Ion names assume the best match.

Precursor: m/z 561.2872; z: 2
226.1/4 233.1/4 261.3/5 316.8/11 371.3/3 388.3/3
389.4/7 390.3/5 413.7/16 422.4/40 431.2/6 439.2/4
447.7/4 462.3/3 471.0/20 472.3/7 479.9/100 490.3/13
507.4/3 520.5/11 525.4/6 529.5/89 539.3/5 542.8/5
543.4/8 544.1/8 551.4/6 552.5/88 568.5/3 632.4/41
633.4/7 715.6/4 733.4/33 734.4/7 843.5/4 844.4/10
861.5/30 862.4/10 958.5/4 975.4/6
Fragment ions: 388.3 y3; 632.4 y5; 316.8 y5²⁺; 733.4 y6; 861.5 y7; 431.2 y7²⁺; 479.9 y8²⁺; 490.3 b4; 734.4 b6; 862.4 b7; 975.4 b8; 843.5 y7-H2O; 422.4 y7-H2O²⁺; 471.0 y8-H2O²⁺; 233.1 a2; 462.3 a4; 844.4 y7-NH3 or b7-H2O; 552.5 parent-H2O²⁺; 633.4 y5 isotope
ID: YPQTPM[+15.9949]QIK 50%; or YPQTPM[+15.9949]QLK 50%
Precursor neutral mass: 1120.560 Da

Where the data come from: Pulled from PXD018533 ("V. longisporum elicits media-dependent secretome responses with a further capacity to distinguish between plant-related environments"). Taxon: Verticillium longisporum. Experimental condition: strain: Vl43; material: culture supernatant (exoproteome); medium: simulated xylem medium; time: 4 days in test medium after 4 days pre-culture. Digestion of the proteins employed trypsin. Precursors were fragmented using CID; instrument: LTQ Orbitrap Velos. Expect fragment mass errors of up to 0.5 m/z.